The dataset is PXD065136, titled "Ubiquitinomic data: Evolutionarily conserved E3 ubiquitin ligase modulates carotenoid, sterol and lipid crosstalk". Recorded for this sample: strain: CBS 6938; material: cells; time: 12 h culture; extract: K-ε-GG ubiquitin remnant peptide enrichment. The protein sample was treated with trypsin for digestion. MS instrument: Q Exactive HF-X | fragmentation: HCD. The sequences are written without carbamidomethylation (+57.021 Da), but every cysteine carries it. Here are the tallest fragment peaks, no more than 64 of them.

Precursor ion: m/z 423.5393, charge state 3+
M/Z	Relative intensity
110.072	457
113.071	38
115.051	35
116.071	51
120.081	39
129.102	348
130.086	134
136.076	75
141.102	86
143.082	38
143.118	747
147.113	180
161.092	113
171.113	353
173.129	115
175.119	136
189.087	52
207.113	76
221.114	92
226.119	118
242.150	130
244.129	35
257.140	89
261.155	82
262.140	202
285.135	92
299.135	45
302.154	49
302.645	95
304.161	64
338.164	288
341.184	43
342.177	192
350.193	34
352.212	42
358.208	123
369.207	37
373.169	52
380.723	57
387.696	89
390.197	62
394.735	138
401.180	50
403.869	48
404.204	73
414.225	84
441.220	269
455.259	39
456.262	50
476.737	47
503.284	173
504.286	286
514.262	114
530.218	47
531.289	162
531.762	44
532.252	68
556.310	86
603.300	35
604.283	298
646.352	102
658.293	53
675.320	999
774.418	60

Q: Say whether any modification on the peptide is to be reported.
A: No, there is none to report.

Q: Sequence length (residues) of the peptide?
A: Residue count: 11.

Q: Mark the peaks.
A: {"110.072": "immonium H", "129.102": "y1-H2O", "130.086": "y1-NH3", "147.113": "y1", "161.092": "a2", "189.087": "b2", "244.129": "y2-NH3", "261.155": "y2", "299.135": "b3-H2O", "341.184": "y3-NH3", "358.208": "y3", "476.737": "y8++", "531.762": "y9-H2O++", "532.252": "y9-NH3++", "556.310": "y5", "774.418": "y7-H2O"}

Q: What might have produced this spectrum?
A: TSQCVHPTPNK
Confidence in the match: 99%

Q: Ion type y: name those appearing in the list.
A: y1, y2, y3, y5 and y8.

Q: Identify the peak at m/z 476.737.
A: Identity of m/z 476.737: y8++ - the last 8 residues (CVHPTPNK), charge 2+.

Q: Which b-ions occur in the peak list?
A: b2.